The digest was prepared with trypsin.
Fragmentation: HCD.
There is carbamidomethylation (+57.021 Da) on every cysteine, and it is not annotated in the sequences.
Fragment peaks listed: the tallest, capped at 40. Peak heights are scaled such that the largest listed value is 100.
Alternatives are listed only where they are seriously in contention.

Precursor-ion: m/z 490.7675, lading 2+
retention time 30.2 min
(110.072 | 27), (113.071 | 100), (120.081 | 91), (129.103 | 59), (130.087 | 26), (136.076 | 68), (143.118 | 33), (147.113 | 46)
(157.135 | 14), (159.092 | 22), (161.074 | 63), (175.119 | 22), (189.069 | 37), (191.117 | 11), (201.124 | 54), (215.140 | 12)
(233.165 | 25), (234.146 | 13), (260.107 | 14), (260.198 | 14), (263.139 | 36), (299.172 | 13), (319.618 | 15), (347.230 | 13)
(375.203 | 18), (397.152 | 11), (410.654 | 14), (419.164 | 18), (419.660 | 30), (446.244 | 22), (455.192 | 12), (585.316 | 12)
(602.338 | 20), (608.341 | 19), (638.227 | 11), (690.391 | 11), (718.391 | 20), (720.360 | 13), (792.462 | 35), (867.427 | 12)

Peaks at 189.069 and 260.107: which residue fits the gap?
The peaks are 71.038 apart, matching alanine (A) with residue mass 71.037.

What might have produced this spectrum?
GMAINFISK
Match probability: 0.99

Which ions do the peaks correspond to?
120.08 = Imm-F; 129.10 = y1-18; 130.09 = y1-17; 147.11 = y1; 161.07 = a2; 189.07 = b2; 234.15 = y2; 260.11 = b3; 299.17 = int AIN; 347.23 = y3; 375.20 = int INF; 446.24 = int AINF; 608.34 = y5; 792.46 = y7

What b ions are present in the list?
b2 and b3.

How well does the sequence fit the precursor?
Taking 490.7653 as the calculated m/z, the error equals +4.4 ppm.